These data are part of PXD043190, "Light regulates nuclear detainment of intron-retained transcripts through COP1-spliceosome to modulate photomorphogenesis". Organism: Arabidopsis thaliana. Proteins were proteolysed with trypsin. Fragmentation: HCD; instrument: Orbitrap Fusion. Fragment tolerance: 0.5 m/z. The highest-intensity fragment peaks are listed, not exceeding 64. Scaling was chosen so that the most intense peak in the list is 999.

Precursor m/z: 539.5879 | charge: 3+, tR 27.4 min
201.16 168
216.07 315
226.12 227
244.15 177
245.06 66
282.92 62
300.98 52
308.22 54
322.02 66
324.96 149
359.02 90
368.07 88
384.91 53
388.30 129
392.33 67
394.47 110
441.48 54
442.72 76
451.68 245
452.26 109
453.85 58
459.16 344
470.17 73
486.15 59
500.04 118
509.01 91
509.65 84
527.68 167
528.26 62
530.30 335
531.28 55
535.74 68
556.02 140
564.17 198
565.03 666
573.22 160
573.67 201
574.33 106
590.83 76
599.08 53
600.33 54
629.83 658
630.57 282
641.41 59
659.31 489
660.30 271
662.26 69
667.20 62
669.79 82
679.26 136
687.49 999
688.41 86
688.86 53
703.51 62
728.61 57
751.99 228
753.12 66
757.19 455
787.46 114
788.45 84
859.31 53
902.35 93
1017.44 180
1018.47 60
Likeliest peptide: NEDLQDDKEAANVR
Confidence: 99%
Molecular formula: C64H105N21O28; Monoisotopic mass: 1615.7438 Da; Precursor mass error: -1.2 ppm; Bond coverage: 11 of 13; Protein match: Sister-chromatid cohesion protein 3 (SCC3, O82265); Measured neutral mass: 1615.742 Da; Order taken from the database: N12-R14
Explained peaks:
201.16 168 none
216.07 315 a2
226.12 227 b2-H2O
244.15 177 b2
245.06 66 none
282.92 62 none
300.98 52 none
308.22 54 none
322.02 66 none
324.96 149 none
359.02 90 b3
368.07 88 none
384.91 53 none
388.30 129 y3
392.33 67 none
394.47 110 y7²⁺
441.48 54 none
442.72 76 none
451.68 245 y8²⁺
452.26 109 none
453.85 58 none
459.16 344 y4
470.17 73 none
486.15 59 none
500.04 118 none
509.01 91 none
509.65 84 y9²⁺
527.68 167 none
528.26 62 none
530.30 335 y5
531.28 55 y5 iso1
535.74 68 none
556.02 140 none
564.17 198 none
565.03 666 none
573.22 160 none
573.67 201 y10²⁺
574.33 106 none
590.83 76 none
599.08 53 none
600.33 54 b5
629.83 658 y11²⁺
630.57 282 none
641.41 59 y6-H2O
659.31 489 y6
660.30 271 y6 iso1
662.26 69 none
667.20 62 none
669.79 82 none
679.26 136 none
687.49 999 y12²⁺
688.41 86 none
688.86 53 none
703.51 62 none
728.61 57 none
751.99 228 y13²⁺
753.12 66 none
757.19 455 none
787.46 114 y7
788.45 84 none
859.31 53 none
902.35 93 y8
1017.44 180 y9
1018.47 60 y9 iso1